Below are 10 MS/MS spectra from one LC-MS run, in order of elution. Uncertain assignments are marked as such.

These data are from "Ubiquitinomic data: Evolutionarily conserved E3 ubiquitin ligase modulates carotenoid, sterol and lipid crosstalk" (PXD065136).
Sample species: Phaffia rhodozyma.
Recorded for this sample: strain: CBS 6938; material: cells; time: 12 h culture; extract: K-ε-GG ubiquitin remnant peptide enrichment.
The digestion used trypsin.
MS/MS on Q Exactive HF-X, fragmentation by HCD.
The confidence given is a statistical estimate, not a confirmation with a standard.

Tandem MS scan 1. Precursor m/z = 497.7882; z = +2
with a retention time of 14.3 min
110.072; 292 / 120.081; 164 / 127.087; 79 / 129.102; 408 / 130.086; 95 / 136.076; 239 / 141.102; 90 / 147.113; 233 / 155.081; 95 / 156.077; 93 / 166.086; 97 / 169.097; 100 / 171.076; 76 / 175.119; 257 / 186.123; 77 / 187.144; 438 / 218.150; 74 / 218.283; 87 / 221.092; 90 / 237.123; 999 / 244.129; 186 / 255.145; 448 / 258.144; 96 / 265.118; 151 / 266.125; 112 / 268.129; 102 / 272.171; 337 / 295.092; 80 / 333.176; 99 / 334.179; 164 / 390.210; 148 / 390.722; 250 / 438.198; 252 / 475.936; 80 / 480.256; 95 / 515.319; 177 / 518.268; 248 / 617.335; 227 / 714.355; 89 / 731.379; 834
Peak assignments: 147.113 -> y1+ | 218.150 -> y2+ | 515.319 -> y5+ | 390.722 -> y7++ | 480.256 -> b4+ | 129.102 -> y1-H2O+ | 130.086 -> y1-NH3+ | 187.144 -> a2+ | 110.072 -> imm. H
Peptide call: TLHQPTVAK, leaning, 80%
Probably co-isolated: TYNVQQSR/2 at m/z 498.25, with 175.119 -> y1+ | 265.118 -> b2+ | 390.210 -> y3+ | 518.268 -> y4+ | 617.335 -> y5+ | 731.379 -> y6+

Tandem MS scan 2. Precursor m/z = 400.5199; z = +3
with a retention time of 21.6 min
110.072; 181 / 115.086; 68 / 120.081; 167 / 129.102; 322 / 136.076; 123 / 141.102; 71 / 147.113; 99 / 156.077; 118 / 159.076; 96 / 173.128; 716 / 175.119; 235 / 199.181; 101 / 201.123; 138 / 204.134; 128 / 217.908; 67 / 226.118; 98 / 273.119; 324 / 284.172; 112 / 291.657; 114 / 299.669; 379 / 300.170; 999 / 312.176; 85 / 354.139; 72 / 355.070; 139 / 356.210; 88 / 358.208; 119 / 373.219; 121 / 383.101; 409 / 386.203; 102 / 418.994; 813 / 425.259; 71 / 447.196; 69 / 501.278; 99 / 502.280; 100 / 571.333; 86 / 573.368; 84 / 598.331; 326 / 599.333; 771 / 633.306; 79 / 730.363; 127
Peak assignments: nothing assigned
Peptide call: unassigned

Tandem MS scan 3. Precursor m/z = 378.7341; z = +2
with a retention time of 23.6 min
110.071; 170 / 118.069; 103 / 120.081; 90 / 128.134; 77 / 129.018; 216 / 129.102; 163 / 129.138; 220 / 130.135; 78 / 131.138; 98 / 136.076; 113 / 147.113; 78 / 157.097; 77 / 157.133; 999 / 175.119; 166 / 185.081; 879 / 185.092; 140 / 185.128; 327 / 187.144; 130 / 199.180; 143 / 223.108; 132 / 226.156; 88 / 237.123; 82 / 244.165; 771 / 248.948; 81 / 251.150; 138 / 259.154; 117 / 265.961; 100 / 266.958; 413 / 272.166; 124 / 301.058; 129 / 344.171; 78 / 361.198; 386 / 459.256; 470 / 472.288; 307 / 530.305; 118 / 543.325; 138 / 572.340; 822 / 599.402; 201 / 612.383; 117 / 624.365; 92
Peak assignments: 147.113 -> y1+ | 244.165 -> y2+ | 459.256 -> y4+ | 572.340 -> y5+ | 185.128 -> b2+ | 129.102 -> y1-H2O+ | 226.156 -> y2-H2O+ | 157.133 -> a2+
Peptide call: ALISQPK, leaning, 70%

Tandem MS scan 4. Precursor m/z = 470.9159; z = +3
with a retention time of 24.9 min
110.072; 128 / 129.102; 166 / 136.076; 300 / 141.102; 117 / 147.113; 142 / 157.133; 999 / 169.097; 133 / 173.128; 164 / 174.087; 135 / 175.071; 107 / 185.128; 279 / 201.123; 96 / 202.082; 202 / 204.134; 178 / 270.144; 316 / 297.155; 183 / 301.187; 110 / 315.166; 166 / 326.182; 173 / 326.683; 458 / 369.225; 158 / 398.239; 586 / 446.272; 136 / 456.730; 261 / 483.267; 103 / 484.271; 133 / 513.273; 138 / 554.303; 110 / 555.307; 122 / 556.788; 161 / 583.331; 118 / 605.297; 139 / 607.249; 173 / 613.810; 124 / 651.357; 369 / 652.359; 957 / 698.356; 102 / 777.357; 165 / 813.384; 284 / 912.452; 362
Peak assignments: nothing assigned
Peptide call: no reliable match

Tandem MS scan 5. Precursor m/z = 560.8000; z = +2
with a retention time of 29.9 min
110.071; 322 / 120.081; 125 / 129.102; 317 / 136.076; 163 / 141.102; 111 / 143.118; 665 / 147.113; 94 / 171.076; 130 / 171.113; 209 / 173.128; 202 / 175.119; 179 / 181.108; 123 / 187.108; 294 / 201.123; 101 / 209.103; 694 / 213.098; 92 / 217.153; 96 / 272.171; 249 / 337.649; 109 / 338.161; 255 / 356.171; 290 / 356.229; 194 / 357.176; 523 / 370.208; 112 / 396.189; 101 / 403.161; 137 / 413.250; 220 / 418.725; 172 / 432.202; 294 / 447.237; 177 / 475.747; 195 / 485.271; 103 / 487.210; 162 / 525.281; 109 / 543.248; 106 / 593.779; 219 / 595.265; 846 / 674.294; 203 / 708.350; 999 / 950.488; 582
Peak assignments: 175.119 -> y1+ | 272.171 -> y2+ | 432.202 -> y3+ | 595.265 -> y4+ | 708.350 -> y5+ | 950.488 -> y6+ | 475.747 -> y6++ | 525.281 -> y7++ | 171.113 -> b2+ | 413.250 -> b3+ | 143.118 -> a2+ | 356.229 -> int. K(gg)L | 136.076 -> imm. Y
Peptide call: AVK(gg)LYC(cam)PR, confident, 99%
Explained intensity: 48%
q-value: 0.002
Organism: Phaffia rhodozyma
Residues whose order the peaks leave open: none

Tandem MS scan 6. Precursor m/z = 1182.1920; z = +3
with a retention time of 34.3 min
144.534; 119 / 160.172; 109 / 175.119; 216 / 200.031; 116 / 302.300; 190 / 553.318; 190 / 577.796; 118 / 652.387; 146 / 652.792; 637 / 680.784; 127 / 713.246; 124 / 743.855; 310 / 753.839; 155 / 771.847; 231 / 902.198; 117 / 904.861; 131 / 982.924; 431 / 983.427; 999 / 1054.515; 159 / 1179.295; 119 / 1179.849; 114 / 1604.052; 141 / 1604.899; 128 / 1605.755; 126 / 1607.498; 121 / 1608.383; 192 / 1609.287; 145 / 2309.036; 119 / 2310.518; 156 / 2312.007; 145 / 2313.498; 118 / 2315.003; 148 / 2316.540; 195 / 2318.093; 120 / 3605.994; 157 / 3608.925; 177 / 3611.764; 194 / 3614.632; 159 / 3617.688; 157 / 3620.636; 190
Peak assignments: nothing assigned
Peptide call: no peptide assigned

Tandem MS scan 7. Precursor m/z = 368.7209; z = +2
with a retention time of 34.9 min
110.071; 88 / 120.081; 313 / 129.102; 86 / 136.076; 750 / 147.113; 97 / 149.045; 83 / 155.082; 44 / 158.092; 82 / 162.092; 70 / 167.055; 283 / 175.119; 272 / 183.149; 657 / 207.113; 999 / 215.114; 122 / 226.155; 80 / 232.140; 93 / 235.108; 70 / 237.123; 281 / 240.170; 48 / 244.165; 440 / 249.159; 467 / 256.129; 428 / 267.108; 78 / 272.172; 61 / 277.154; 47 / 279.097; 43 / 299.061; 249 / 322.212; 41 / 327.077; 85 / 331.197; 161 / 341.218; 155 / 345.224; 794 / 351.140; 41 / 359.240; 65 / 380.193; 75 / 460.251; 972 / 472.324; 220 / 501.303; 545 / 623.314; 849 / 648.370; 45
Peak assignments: 147.113 -> y1+ | 244.165 -> y2+ | 341.218 -> y3+ | 129.102 -> y1-H2O+ | 226.155 -> y2-H2O+
Peptide call: LNPAPPK, tentative, 50%

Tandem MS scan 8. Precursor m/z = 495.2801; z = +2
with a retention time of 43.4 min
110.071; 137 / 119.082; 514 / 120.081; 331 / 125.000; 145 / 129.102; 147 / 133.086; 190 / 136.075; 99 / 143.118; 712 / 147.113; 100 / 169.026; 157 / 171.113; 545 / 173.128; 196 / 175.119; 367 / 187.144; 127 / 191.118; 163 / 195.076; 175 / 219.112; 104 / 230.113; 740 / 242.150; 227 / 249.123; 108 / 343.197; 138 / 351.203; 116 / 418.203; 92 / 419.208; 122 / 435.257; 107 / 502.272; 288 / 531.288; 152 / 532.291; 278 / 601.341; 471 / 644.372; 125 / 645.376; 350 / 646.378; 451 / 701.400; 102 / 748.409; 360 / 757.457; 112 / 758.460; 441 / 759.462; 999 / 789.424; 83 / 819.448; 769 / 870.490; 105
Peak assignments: 175.119 -> y1+ | 502.272 -> y4+ | 601.341 -> y5+ | 748.409 -> y6+ | 819.448 -> y7+ | 171.113 -> b2+ | 242.150 -> b3+ | 143.118 -> a2+ | 120.081 -> imm. F
Peptide call: AVAFVNNVR, fairly confident, 90%
Explained intensity: 37%
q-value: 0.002
Organism: Phaffia rhodozyma
Residues whose order the peaks leave open: A1-V2, N6-V8
Probably co-isolated: TQLLINER/2 at m/z 493.79, with 230.113 -> b2+ | 343.197 -> b3+ | 418.203 -> y3+ | 531.288 -> y4+ | 644.372 -> y5+ | 757.457 -> y6+

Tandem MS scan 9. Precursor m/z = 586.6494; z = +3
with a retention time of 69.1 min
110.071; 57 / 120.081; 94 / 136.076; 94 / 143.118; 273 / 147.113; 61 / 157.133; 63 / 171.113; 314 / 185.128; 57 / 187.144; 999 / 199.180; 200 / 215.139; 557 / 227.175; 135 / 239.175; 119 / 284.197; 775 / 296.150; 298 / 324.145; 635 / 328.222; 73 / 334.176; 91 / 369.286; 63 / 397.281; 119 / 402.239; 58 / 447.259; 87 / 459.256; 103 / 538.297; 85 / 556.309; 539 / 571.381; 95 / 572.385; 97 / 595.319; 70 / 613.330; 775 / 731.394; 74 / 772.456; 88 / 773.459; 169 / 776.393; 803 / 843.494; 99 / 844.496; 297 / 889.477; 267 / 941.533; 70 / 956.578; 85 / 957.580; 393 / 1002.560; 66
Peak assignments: nothing assigned
Peptide call: no reliable match
Several fragments fit a peptide of similar m/z: TLLASNPTLLK/2 at m/z 585.86, with 147.113 -> y1+ | 215.139 -> b2+ | 328.222 -> b3+ | 571.381 -> y5+ | 772.456 -> y7+ | 843.494 -> y8+ | 956.578 -> y9+

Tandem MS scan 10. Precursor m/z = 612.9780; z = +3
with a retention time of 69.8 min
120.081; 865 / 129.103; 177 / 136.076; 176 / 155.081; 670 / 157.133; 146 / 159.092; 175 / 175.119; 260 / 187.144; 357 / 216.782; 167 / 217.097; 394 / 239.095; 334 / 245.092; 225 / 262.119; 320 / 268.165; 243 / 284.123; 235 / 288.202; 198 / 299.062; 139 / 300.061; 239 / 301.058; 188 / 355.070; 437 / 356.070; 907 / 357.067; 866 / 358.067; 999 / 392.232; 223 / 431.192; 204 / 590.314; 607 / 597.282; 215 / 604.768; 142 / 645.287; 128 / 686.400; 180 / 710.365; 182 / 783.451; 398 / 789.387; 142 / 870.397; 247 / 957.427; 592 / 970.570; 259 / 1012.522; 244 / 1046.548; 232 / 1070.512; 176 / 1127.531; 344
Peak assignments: 590.314 -> y6+ | 1046.548 -> y9+ | 262.119 -> b2+ | 129.103 -> y1-H2O+ | 245.092 -> b2-NH3+ | 120.081 -> imm. F
Peptide call: FNPDAFVDVK(gg)PTASSK, tentative, 55%